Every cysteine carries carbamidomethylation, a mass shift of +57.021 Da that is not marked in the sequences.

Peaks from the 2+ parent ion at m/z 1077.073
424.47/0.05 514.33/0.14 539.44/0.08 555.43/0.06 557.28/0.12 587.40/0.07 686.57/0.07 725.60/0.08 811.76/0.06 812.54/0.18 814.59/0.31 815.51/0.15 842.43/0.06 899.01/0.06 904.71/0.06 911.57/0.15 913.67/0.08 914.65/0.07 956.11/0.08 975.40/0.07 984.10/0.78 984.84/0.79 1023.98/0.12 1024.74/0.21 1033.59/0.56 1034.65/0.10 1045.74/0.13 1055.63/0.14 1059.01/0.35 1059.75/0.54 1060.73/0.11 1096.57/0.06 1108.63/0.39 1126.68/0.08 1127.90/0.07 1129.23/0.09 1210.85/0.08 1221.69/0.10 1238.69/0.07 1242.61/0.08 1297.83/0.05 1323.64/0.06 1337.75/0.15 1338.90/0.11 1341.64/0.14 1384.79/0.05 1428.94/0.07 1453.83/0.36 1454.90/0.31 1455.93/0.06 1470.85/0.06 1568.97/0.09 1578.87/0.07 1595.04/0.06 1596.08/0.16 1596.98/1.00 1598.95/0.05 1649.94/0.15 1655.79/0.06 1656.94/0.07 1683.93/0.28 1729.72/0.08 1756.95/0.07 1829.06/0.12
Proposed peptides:
* EINLSPDSSSVIVSGLMVATK[Label:13C(6)] - 0.99
Modified residues: a heavy SILAC label on K21 | Monoisotopic mass: 2152.1393 Da | Intensity explained: 31% | From protein: Fibronectin (Fn1, P11276) | Observed mass: 2152.131 Da
Interpreted peaks:
1596.98  y16
1683.93  y17
1024.74  y10
812.54  y8
911.57  y9
1341.64  b13
1829.06  b18
557.28  b5
956.11  y19^2+
539.44  b5-18
1729.72  b17
725.60  y7
1210.85  y12
1242.61  b12
1578.87  y16-18
1428.94  b14
1323.64  b13-18
899.01  y18^2+
842.43  y17^2+
555.43  y5
1297.83  y13
1384.79  y14
1598.95  b16
424.47  y4

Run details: The sample derives from Mus musculus. Experimental condition: strain: TtT/GF; material: cultured cells; silac mix: vehicle (light) and TGFβ (heavy); fraction: fraction 2. The sample was digested using trypsin. The measurements were made on LTQ Orbitrap. Fragment tolerance: 0.5 m/z.